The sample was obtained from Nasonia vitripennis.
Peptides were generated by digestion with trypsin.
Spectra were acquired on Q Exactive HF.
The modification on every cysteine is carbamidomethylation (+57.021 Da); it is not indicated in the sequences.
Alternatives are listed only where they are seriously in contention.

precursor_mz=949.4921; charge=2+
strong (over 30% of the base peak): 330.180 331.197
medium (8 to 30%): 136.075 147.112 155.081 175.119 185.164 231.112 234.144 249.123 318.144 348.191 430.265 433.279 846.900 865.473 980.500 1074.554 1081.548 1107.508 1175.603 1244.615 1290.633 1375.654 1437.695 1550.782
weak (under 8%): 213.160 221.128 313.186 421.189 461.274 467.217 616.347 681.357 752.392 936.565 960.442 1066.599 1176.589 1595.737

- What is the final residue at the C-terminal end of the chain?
  Lysine, i.e. K.

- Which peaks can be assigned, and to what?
  147.11 y1+
185.16 int VI-CO
213.16 int VI
221.13 a2+
231.11 b2-H2O+
234.14 y2+
249.12 b2+
313.19 y3-H2O+
330.18 b3-H2O+
331.20 y3+
348.19 b3+
430.27 y4+
433.28 a4+
461.27 b4+
616.35 y5+
1074.55 y10+
1175.60 y11+
1290.63 y12+
1437.70 y13+
1550.78 y14+

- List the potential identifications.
  FTVIFDTGSSNLWVPSK (99%)
Likely interfering peptide: GFPGYMYTDLATIYER, 2+, precursor 948.94. Ions: y1+ 175.12, y5+ 681.36, y6+ 752.39, y7+ 865.47, y8+ 980.50, y9+ 1081.55, y10+ 1244.62, y11+ 1375.65, y13+ 1595.74